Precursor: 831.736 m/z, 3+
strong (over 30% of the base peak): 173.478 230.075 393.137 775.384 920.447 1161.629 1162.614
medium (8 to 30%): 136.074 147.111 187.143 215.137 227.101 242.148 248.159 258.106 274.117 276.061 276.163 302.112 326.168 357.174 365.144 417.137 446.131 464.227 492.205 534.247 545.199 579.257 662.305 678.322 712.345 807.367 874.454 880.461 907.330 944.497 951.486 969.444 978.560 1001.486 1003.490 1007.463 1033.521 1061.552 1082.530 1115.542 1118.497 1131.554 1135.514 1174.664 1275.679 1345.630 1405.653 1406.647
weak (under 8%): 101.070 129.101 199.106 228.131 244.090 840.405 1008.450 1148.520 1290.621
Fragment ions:
- 147.111: y1
- 248.159: y2
- 464.227: y4
- 579.257: y5
- 678.322: y6
- 807.367: y7
- 920.447: y8
- 1033.521: y9
- 1290.621: y11
- 1405.653: y12
- 1001.486: y18^2+
- 230.075: b2
- 393.137: b3
- 492.205: b4
- 129.101: y1-H2O
- 365.144: a3
- 326.168: int VPE
- 357.174: int LDQ
- 101.070: imm. Q
- 136.074: imm. Y
- 1406.647: y12 M+1
Candidate: DNYVPEVSALDQEIIEVDTDTK
Conf.: 0.99
Modified residues: none
Residues the ladder does not order: D1-N2, P5-L10, Q12-E13, T19-D20
Likely also present: DC[Carbamidomethyl]STVESQLQDVQEVLQEETR (3+), giving b2 276.061, y2 276.163, y4 534.247, y5 662.305, y6 775.384, y7 874.454, b8 907.330, y8 1003.490, y9 1131.554

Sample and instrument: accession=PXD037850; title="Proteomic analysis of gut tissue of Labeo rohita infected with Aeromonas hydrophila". Source organism: Labeo rohita. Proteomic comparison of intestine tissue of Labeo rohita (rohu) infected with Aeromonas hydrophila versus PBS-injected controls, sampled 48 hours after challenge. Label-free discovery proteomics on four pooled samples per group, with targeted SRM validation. Recorded for this sample: material: intestine tissue; treatment: vehicle (PBS injection); time: 48 hours post infection. enzyme=trypsin. Measured on Orbitrap Fusion (HCD).